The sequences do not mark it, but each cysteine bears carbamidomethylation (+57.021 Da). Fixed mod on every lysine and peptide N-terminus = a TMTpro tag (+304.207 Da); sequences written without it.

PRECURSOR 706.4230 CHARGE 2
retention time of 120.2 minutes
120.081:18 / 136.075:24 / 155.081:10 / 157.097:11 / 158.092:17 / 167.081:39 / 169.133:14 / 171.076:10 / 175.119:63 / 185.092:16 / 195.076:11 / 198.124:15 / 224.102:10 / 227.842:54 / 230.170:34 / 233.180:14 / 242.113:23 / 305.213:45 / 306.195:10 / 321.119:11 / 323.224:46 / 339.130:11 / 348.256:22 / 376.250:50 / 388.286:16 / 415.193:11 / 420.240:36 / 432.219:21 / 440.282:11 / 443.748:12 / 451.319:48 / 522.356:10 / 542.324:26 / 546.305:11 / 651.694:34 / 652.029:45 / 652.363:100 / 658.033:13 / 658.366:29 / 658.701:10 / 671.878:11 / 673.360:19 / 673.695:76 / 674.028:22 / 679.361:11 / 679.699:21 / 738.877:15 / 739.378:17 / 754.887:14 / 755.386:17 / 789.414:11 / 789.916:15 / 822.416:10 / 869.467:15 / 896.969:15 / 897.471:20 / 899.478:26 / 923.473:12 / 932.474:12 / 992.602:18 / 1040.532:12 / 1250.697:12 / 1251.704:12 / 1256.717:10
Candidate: DVTNGGIK 90%
Formula: C49[13C]14H108N12[15N]4O19 | Calculated monoisotopic mass: 1410.8328 Da | Mass error: -0.9 ppm | Share of listed intensity explained: 10% | Bonds covered: 2 of 7 | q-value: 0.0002 | Protein match: Beta/gamma crystallin domain-containing protein 1 (CRYBG1, Q9Y4K1) | Protein positions: 1226-1233 | Observed mass: 1410.831 Da | Order not fixed by the main ion series: V2-I7
Fragment ions:
120.081:18 "none" / 136.075:24 "none" / 155.081:10 "none" / 157.097:11 "none" / 158.092:17 "none" / 167.081:39 "none" / 169.133:14 "none" / 171.076:10 "none" / 175.119:63 "none" / 185.092:16 "none" / 195.076:11 "none" / 198.124:15 "none" / 224.102:10 "none" / 227.842:54 "none" / 230.170:34 "none" / 233.180:14 "none" / 242.113:23 "none" / 305.213:45 "whole tag" / 306.195:10 "none" / 321.119:11 "none" / 323.224:46 "none" / 339.130:11 "none" / 348.256:22 "none" / 376.250:50 "none" / 388.286:16 "none" / 415.193:11 "none" / 420.240:36 "b1" / 432.219:21 "none" / 440.282:11 "none" / 443.748:12 "none" / 451.319:48 "y1" / 522.356:10 "none" / 542.324:26 "none" / 546.305:11 "none" / 651.694:34 "none" / 652.029:45 "none" / 652.363:100 "none" / 658.033:13 "none" / 658.366:29 "none" / 658.701:10 "none" / 671.878:11 "none" / 673.360:19 "none" / 673.695:76 "none" / 674.028:22 "none" / 679.361:11 "none" / 679.699:21 "none" / 738.877:15 "none" / 739.378:17 "none" / 754.887:14 "none" / 755.386:17 "none" / 789.414:11 "none" / 789.916:15 "none" / 822.416:10 "none" / 869.467:15 "none" / 896.969:15 "none" / 897.471:20 "none" / 899.478:26 "none" / 923.473:12 "none" / 932.474:12 "none" / 992.602:18 "y7" / 1040.532:12 "none" / 1250.697:12 "none" / 1251.704:12 "none" / 1256.717:10 "none"

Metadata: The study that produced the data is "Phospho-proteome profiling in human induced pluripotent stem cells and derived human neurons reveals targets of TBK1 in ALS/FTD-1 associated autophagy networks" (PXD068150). The sample material stems from Homo sapiens. Sample conditions: method: TMTpro 18-plex, Orbitrap HCD MS2. The protease used was trypsin. MS2 fragmentation method: HCD.